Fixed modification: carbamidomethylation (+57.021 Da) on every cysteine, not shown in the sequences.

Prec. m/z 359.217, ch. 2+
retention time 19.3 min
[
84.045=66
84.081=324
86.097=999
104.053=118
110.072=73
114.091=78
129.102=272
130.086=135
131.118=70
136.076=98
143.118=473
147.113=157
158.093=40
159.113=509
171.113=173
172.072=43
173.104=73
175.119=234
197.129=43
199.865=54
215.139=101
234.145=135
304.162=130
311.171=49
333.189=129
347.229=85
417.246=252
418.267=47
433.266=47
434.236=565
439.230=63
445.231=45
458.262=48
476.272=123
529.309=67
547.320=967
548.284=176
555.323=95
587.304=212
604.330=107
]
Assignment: AVITSAR (95%)
Mods: none
Molecular formula: C30H56N10O10
Explained intensity: 51%
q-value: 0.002
Observed mass: 716.419 Da
Order taken from the database: A1-V2, S5-A6
What each peak is: immonium L/I at 86.097, a2 at 143.118, y1-NH3 at 158.093, b2 at 171.113, y1 at 175.119, internal IT-H2O at 197.129, internal IT at 215.139, y3 at 333.189, y4 at 434.236, y5-H2O at 529.309, y5 at 547.320

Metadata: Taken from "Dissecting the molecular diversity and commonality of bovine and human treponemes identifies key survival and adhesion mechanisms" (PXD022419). Sample details: organism: Treponema phagedenis; material: cell pellet. The proteins underwent trypsin digestion. The experiment used Q Exactive as its mass spectrometer.